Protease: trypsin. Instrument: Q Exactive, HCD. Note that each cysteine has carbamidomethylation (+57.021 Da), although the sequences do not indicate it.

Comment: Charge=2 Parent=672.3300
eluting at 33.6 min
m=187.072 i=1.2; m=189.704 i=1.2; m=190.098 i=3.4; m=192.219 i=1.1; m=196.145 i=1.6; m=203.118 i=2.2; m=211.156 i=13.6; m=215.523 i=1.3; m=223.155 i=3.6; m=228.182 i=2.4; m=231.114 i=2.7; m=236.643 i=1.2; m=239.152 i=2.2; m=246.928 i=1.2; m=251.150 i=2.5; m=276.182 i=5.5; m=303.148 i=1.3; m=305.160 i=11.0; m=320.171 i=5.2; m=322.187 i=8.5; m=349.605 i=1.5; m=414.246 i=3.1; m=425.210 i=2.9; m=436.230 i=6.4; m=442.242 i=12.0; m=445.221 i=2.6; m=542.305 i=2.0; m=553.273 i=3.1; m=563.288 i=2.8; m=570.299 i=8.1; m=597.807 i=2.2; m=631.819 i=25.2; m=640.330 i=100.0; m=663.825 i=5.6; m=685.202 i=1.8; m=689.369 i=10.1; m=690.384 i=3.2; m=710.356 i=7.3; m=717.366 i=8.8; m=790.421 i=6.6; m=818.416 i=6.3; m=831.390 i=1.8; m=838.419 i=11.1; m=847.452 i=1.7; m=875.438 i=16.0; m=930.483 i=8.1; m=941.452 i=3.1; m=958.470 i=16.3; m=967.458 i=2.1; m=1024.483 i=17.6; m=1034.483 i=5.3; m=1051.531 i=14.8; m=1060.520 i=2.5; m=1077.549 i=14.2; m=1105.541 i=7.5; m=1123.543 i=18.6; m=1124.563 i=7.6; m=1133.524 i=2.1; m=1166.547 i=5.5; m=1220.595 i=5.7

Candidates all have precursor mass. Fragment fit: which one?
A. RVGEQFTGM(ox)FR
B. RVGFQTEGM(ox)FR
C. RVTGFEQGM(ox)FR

A.

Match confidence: 0.99
Fragment assignments: 228.182 a2, 239.152 b2-NH3, 305.160 y2-NH3, 322.187 y2, 414.246 a4, 425.210 b4-NH3, 442.242 b4, 542.305 a5, 553.273 b5-NH3, 570.299 b5, 640.330 precursor-CH4SO^2, 689.369 a6, 717.366 b6, 790.421 a7, 818.416 b7, 838.419 y7-CH4SO, 875.438 b8, 958.470 b9-CH4SO, 967.458 y8-CH4SO, 1024.483 y9-CH4SO, 1105.541 b10-CH4SO